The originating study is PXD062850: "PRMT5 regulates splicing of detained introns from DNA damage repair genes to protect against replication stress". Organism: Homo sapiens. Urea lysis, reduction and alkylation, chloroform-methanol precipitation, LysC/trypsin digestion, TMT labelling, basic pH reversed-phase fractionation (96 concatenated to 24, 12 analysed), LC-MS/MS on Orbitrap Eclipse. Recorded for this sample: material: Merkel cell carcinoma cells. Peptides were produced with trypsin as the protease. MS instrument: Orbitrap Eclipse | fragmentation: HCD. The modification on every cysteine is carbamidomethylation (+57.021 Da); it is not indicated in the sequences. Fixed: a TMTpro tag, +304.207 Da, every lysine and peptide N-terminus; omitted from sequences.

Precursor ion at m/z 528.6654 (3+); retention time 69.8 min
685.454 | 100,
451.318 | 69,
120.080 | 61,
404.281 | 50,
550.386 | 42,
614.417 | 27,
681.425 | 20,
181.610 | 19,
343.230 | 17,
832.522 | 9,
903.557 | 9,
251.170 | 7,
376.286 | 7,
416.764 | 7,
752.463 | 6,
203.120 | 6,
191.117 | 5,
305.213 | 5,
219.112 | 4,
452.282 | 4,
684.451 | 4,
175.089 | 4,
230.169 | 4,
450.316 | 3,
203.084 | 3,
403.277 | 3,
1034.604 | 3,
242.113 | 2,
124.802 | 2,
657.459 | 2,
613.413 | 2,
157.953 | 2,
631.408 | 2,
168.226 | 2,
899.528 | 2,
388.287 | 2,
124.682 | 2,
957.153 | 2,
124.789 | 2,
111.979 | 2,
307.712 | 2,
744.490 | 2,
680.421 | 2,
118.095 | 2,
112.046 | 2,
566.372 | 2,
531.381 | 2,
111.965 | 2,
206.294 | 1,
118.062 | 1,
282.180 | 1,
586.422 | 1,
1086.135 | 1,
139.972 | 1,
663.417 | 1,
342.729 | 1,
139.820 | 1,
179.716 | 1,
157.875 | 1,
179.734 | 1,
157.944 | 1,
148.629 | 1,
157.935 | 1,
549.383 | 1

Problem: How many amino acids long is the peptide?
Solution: Number of residues: 9.

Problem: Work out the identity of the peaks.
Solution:
mz,ion
120.08,immonium F
175.09,int(AM-CO)
191.12,int(AF-CO)
203.08,int(AM)
219.11,int(AF)
282.18,int(PLA)
305.21,whole tag
376.29,a1+
404.28,b1+
451.32,y1+
550.39,y2+
586.42,a3+
614.42,b3+
657.46,a4+
663.42,y3-H2O+
681.43,y3+
685.45,b4+
752.46,y4+
832.52,b5+
899.53,y5+
903.56,b6+
1034.60,b7+

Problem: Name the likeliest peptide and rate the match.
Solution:
1. VPLAFAMVK | 0.99

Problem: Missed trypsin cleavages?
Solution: No missed sites.

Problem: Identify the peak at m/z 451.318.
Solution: m/z 451.318 is y1+: the last residue (K), charge 1+.

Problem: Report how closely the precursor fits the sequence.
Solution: Calculated m/z 528.6661 implies an error of -1.4 ppm.

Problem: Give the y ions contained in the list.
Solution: y1, y2, y3, y4 and y5.